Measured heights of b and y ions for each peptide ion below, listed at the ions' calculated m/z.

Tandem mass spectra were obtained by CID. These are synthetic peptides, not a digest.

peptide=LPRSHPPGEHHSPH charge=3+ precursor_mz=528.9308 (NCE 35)
156.077   63 [y1], 253.130   223 [y2], 296.172   23 [b5^2], 307.643   6 [y5^2], 340.162   33 [y3]
344.698   80 [b6^2], 367.245   20 [b3], 372.165   24 [y6^2], 393.224   15 [b7^2], 400.675   30 [y7^2]
421.735   28 [b8^2], 449.202   54 [y8^2], 454.277   14 [b4], 477.220   184 [y4], 486.257   80 [b9^2]
497.728   999 [y9^2], 554.786   113 [b10^2], 591.336   817 [b5], 609.774   135 [y11^2], 614.279   89 [y5]
623.315   209 [b11^2], 666.831   865 [b12^2], 688.389   11 [b6], 715.358   298 [b13^2], 736.351   31 [y13^2]
743.322   45 [y6], 785.442   5 [b7], 800.343   21 [y7], 897.396   40 [y8], 971.506   28 [b9]
994.449   24 [y9], 1108.565   4 [b10], 1218.540   7 [y11]

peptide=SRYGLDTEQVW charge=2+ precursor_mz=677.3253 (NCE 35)
205.097   105 [y1], 244.140   24 [b2], 289.158   1 [b5^2], 304.166   130 [y2], 397.196   3 [b7^2]
407.204   14 [b3], 432.224   27 [y3], 461.717   23 [b8^2], 464.225   12 [b4], 525.746   206 [b9^2]
561.267   180 [y4], 575.280   999 [b10^2], 577.309   107 [b5], 662.314   34 [y5], 692.336   111 [b6]
777.341   24 [y6], 793.384   66 [b7], 890.425   5 [y7], 922.427   111 [b8], 947.447   8 [y8]
1050.485   334 [b9], 1110.510   51 [y9], 1149.553   757 [b10], 1266.611   1 [y10]

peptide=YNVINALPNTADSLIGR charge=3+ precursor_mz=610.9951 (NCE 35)
173.116   2 [y3^2], 175.119   18 [y1], 232.140   56 [y2], 273.174   12 [y5^2], 278.114   573 [b2]
345.224   139 [y3], 366.206   44 [y7^2], 377.182   665 [b3], 416.730   26 [y8^2], 458.309   77 [y4]
490.266   461 [b4], 522.278   835 [y10^2], 545.341   523 [y5], 578.820   477 [y11^2], 604.309   147 [b5]
614.338   14 [y12^2], 660.367   511 [y6], 671.360   248 [y13^2], 675.346   777 [b6], 727.902   524 [y14^2]
731.405   225 [y7], 777.436   288 [y15^2], 788.430   999 [b7], 832.452   76 [y8], 834.457   66 [y16^2]
885.483   74 [b8], 946.495   28 [y9], 999.526   62 [b9], 1043.548   156 [y10], 1100.573   13 [b10]
1156.632   3 [y11]

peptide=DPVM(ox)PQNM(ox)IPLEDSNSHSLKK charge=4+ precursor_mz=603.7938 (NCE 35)
194.650   1 [y3^2], 204.799   1 [y5^3], 213.087   2 [b2], 233.810   2 [y6^3], 238.166   1 [y4^2]
275.208   2 [y2], 300.835   3 [y8^3], 306.695   1 [y5^2], 312.155   7 [b3], 339.177   2 [y9^3]
350.211   3 [y6^2], 382.191   5 [y10^3], 388.292   3 [y3], 407.233   3 [y7^2], 450.749   19 [y8^2]
452.237   152 [y12^3], 459.191   26 [b4], 475.324   17 [y4], 489.932   14 [y13^3], 508.262   17 [y9^2]
556.244   25 [b5], 572.783   29 [y10^2], 576.958   39 [y15^3], 612.383   3 [y5], 619.644   6 [y16^3]
629.325   10 [y11^2], 651.995   27 [y17^3], 677.852   999 [y12^2], 684.302   15 [b6], 699.415   8 [y6]
734.029   17 [y19^3], 734.394   57 [y13^2], 766.380   12 [y20^3], 798.345   23 [b7], 807.911   19 [y14^2]
813.458   10 [y7], 864.933   15 [y15^2], 900.490   13 [y8], 945.380   81 [b8], 969.422   1 [b17^2]
977.489   1 [y17^2], 1012.938   1 [b18^2], 1015.517   1 [y9], 1051.006   1 [y18^2], 1058.464   25 [b9]
1069.480   1 [b19^2], 1100.541   1 [y19^2], 1133.528   1 [b20^2], 1144.559   1 [y10], 1155.517   1 [b10]
1257.643   1 [y11], 1268.601   1 [b11]

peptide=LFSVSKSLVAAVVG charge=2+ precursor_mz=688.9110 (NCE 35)
261.160   5 [b2], 274.176   11 [y3], 345.213   9 [y4], 348.192   4 [b3], 416.250   21 [y5]
422.269   1 [y9^2], 431.755   1 [b8^2], 447.260   6 [b4], 481.289   2 [b9^2], 515.319   22 [y6]
516.808   22 [b10^2], 534.292   10 [b5], 552.327   275 [b11^2], 558.835   4 [y12^2], 601.861   999 [b12^2]
628.403   14 [y7], 632.369   5 [y13^2], 651.395   840 [b13^2], 662.387   27 [b6], 715.435   2 [y8]
749.419   5 [b7], 843.530   7 [y9], 862.503   25 [b8], 930.562   11 [y10], 961.572   70 [b9]
1029.630   3 [y11], 1032.609   49 [b10], 1103.646   107 [b11], 1116.662   7 [y12], 1202.714   66 [b12]
1263.731   1 [y13]

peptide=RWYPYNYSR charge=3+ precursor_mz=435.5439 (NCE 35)
175.119   55 [y1], 213.111   43 [y3^2], 253.629   15 [b3^2], 262.151   140 [y2], 270.132   172 [y4^2]
302.156   929 [b4^2], 343.188   41 [b2], 351.664   9 [y5^2], 383.687   505 [b5^2], 400.190   195 [y6^2]
425.214   287 [y3], 440.709   13 [b6^2], 481.722   25 [y7^2], 506.251   478 [b3], 522.240   237 [b7^2]
539.257   999 [y4], 565.756   25 [b8^2], 574.762   4 [y8^2], 603.304   109 [b4], 702.321   38 [y5]
766.367   111 [b5], 799.373   17 [y6], 880.410   37 [b6], 962.437   1 [y7]

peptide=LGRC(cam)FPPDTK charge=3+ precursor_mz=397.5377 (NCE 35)
124.584   1 [y2^2], 147.113   21 [y1], 164.111   1 [b3^2], 171.113   6 [b2], 182.097   2 [y3^2]
230.624   53 [y4^2], 244.126   16 [b4^2], 248.160   338 [y2], 279.150   135 [y5^2], 317.660   223 [b5^2]
327.214   20 [b3], 352.684   254 [y6^2], 363.187   26 [y3], 366.187   522 [b6^2], 414.713   26 [b7^2]
432.700   10 [y7^2], 460.240   486 [y4], 472.226   999 [b8^2], 487.245   40 [b4], 510.750   29 [y8^2]
522.750   39 [b9^2], 539.261   250 [y9^2], 557.293   336 [y5], 634.313   175 [b5], 704.361   6 [y6]
731.366   4 [b6], 828.419   1 [b7], 864.392   1 [y7]

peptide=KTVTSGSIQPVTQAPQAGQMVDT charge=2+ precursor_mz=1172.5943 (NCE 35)
329.218   1 [b3], 430.266   9 [b4], 465.201   15 [y4], 517.298   15 [b5], 574.320   27 [b6]
593.260   17 [y5], 600.335   3 [b12^2], 650.281   29 [y6], 661.352   23 [b7], 664.364   7 [b13^2]
721.319   54 [y7], 748.409   6 [b15^2], 774.436   219 [b8], 812.439   16 [b16^2], 847.957   7 [b17^2]
849.377   35 [y8], 876.468   12 [b18^2], 902.494   879 [b9], 940.497   81 [b19^2], 946.430   999 [y9]
999.547   49 [b10], 1006.018   167 [b20^2], 1017.467   409 [y10], 1055.552   267 [b21^2], 1098.615   452 [b11]
1145.526   103 [y11], 1199.663   126 [b12], 1246.573   223 [y12], 1327.722   402 [b13], 1345.642   16 [y13]
1398.759   891 [b14], 1442.694   752 [y14], 1495.812   24 [b15], 1570.753   145 [y15], 1623.870   113 [b16]
1683.837   19 [y16], 1694.907   158 [b17], 1751.929   34 [b18], 1770.869   8 [y17], 1827.891   16 [y18]
1879.987   23 [b19], 1914.923   18 [y19]

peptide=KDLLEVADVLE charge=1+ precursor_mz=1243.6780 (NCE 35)
357.213   5 [b3], 360.213   1 [y3], 470.297   17 [b4], 475.240   1 [y4], 546.277   2 [y5]
599.340   65 [b5], 645.345   3 [y6], 698.408   172 [b6], 769.445   164 [b7], 774.388   5 [y7]
884.472   345 [b8], 887.472   4 [y8], 983.541   999 [b9], 1000.556   10 [y9], 1096.625   989 [b10]
1115.583   3 [y10]

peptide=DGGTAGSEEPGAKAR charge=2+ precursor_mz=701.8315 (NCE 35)
230.077   10 [b3], 246.156   35 [y2], 331.125   19 [b4], 364.706   12 [y7^2], 374.251   51 [y3]
402.162   23 [b5], 429.227   3 [y8^2], 445.288   26 [y4], 459.183   14 [b6], 501.254   71 [y10^2]
502.310   51 [y5], 536.773   119 [y11^2], 546.215   21 [b7], 579.257   49 [b13^2], 587.297   93 [y12^2]
599.362   805 [y6], 615.807   110 [y13^2], 644.318   999 [y14^2], 675.258   81 [b8], 728.405   242 [y7]
804.301   101 [b9], 857.448   159 [y8], 901.353   3 [b10], 944.480   129 [y9], 958.375   6 [b11]
1001.501   370 [y10], 1029.412   42 [b12], 1072.538   126 [y11], 1157.507   18 [b13], 1228.544   48 [b14]

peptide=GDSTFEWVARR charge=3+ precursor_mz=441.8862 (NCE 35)
166.114   3 [y2^2], 173.056   191 [b2], 175.119   26 [y1], 201.632   83 [y3^2], 251.166   16 [y4^2]
260.088   30 [b3], 331.220   10 [y2], 344.206   108 [y5^2], 361.135   13 [b4], 402.257   18 [y3]
408.727   134 [y6^2], 482.262   999 [y7^2], 501.326   11 [y4], 508.204   13 [b5], 532.785   143 [y8^2]
575.270   28 [b10^2], 576.301   651 [y9^2], 633.815   9 [y10^2], 637.246   5 [b6], 687.405   2 [y5]
816.448   1 [y6], 823.326   1 [b7], 922.394   1 [b8], 1064.564   1 [y8]

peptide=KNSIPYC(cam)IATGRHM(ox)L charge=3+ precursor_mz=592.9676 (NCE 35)
222.134   2 [b4^2], 243.145   26 [b2], 279.137   19 [y2], 315.163   12 [y5^2], 330.177   15 [b3]
352.192   11 [b6^2], 365.687   14 [y6^2], 401.205   19 [y7^2], 416.196   19 [y3], 432.208   19 [b7^2]
443.261   47 [b4], 524.268   15 [b9^2], 537.763   70 [y9^2], 540.314   114 [b5], 572.297   119 [y4]
603.303   15 [b11^2], 619.294   11 [y10^2], 629.319   47 [y5], 667.821   82 [y11^2], 681.353   19 [b12^2]
703.377   30 [b6], 724.363   41 [y12^2], 730.366   59 [y6], 749.883   26 [b13^2], 767.879   130 [y13^2]
801.404   65 [y7], 823.401   86 [b14^2], 824.900   999 [y14^2], 863.408   20 [b7], 914.488   24 [y8]
976.492   15 [b8], 1047.529   5 [b9], 1074.518   4 [y9], 1148.577   1 [b10], 1205.598   1 [b11]
1237.582   2 [y10], 1334.634   9 [y11]

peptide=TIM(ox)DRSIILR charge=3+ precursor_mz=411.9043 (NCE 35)
175.119   3 [y1], 201.147   4 [y3^2], 215.139   59 [b2], 257.689   1 [y4^2], 288.203   14 [y2]
301.205   1 [y5^2], 317.155   4 [b5^2], 360.671   9 [b6^2], 362.174   4 [b3], 379.256   14 [y6^2]
401.287   55 [y3], 417.213   1 [b7^2], 436.769   46 [y7^2], 473.755   3 [b8^2], 477.201   2 [b4]
510.287   999 [y8^2], 514.371   5 [y4], 530.297   1 [b9^2], 566.829   45 [y9^2], 601.403   5 [y5]
633.302   1 [b5], 720.334   4 [b6], 833.419   4 [b7], 946.503   1 [b8]

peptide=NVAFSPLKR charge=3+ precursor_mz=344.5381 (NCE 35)
175.119   6 [y1], 214.119   115 [b2], 257.179   4 [y4^2], 285.156   14 [b3], 300.695   13 [y5^2]
303.214   1 [y2], 374.229   89 [y6^2], 409.748   999 [y7^2], 416.298   1 [y3], 432.224   1 [b4]
459.282   33 [y8^2], 513.351   2 [y4], 519.256   1 [b5], 600.383   2 [y5], 747.451   1 [y6]